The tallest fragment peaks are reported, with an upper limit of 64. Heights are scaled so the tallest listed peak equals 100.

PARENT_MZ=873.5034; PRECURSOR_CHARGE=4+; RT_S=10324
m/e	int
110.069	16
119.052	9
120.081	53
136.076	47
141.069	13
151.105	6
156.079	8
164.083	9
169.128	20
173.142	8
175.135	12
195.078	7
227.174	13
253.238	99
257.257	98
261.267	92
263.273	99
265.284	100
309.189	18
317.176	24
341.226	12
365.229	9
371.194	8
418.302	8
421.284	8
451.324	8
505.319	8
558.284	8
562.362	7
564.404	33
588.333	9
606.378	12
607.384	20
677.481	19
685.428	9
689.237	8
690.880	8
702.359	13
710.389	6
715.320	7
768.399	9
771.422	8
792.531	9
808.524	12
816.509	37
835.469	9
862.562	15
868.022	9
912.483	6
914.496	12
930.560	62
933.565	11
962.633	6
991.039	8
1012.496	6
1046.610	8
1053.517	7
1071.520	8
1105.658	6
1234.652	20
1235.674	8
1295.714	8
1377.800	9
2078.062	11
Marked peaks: 451.324 is y1, 564.404 is y2, 677.481 is y3, 862.562 is y5, 418.302 is b1, 606.378 is b3, 816.509 is b5, 930.560 is b6, 1295.714 is b10, 685.428 is b4-H2O, 371.194 is internal IQE, 120.081 is imm F, 136.076 is imm Y
Best candidate: [TMTpro]-ISTPLNPGNPVNNQVFIQEYVANLLK[TMTpro] 90%
Mods: a TMTpro tag on the N-terminus and a TMTpro tag on K26
Formula: C147[13C]14H258N36[15N]4O45
Bond coverage: 9 of 25
Observed mass: 3489.984 Da
Stretches of unproven order: S2-T3, P4-L5, P7-P10, V11-V21, A22-N23

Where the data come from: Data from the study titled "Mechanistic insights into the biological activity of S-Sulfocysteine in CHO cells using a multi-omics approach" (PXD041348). Species of origin: Cricetulus griseus. Conditions of this sample: run type: fraction series; strain: CHO-K1 GS; material: cells; extract: tryptic peptides, high pH reversed-phase fraction; fraction: fraction 1. For digestion, trypsin was used. Instrument used: timsTOF Pro.